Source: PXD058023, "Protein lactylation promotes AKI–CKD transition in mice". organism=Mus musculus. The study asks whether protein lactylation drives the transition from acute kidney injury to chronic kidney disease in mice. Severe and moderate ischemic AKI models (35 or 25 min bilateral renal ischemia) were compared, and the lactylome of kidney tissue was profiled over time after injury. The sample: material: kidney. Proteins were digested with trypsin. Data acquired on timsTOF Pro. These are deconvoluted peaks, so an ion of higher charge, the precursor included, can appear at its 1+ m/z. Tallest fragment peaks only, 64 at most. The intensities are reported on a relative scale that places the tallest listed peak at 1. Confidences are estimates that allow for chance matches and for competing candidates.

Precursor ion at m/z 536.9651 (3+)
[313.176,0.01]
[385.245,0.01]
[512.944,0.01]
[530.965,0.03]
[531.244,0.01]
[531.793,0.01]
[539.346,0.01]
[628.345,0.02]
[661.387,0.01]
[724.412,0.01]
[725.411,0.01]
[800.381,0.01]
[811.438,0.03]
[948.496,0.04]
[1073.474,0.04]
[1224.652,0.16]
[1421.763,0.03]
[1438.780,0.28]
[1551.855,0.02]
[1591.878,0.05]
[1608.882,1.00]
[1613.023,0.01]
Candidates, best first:
1. GLK(+86.04)YIHSADIIHR, probable
Monoisotopic mass: 1607.8784 Da | Precursor error: -3.0 ppm | Share of listed intensity explained: 90% | Cleavages seen: 6 of 12 | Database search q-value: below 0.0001 | Organism: Mus musculus | Residues whose order the peaks leave open: Y4-I5, A8-R13
Assignments: y6 (724.412), y7 (811.438), y8 (948.496), y10 (1224.652), y11 (1438.780), y12 (1551.855), b3 (385.245), b5 (661.387), y11-NH3 (1421.763), precursor-H2O+++ (530.965), precursor (1608.882), K(+86.04)YIH internal (628.345)